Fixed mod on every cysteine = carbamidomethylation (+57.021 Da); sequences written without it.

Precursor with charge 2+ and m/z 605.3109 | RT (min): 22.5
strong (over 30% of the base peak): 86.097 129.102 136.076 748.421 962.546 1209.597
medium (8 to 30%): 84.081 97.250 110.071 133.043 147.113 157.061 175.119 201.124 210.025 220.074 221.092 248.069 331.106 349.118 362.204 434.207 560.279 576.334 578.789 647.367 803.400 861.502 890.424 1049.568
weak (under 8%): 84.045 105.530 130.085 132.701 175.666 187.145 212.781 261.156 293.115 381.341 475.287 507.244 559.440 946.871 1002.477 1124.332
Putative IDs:
- CSTLTATITNK (99%)
Modifications: only the fixed ones; Monoisotopic mass: 1208.6071 Da; Mass error: +0.1 ppm; Bonds covered: 10 of 10; Order taken from the database: none
Assignments:
* 84.081 = K-NH3 immonium
* 86.097 = L/I immonium
* 129.102 = y1-H2O+
* 130.085 = y1-NH3+
* 133.043 = a1+
* 147.113 = y1+
* 220.074 = a2+
* 248.069 = b2+
* 261.156 = y2+
* 331.106 = b3-H2O+
* 349.118 = b3+
* 362.204 = y3+
* 475.287 = y4+
* 576.334 = y5+
* 647.367 = y6+
* 748.421 = y7+
* 861.502 = y8+
* 962.546 = y9+
* 1049.568 = y10+

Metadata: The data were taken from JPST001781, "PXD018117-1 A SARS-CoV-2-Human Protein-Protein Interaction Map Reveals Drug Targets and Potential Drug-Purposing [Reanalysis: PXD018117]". The digesting enzyme was trypsin. Spectrometer: Q Exactive Plus.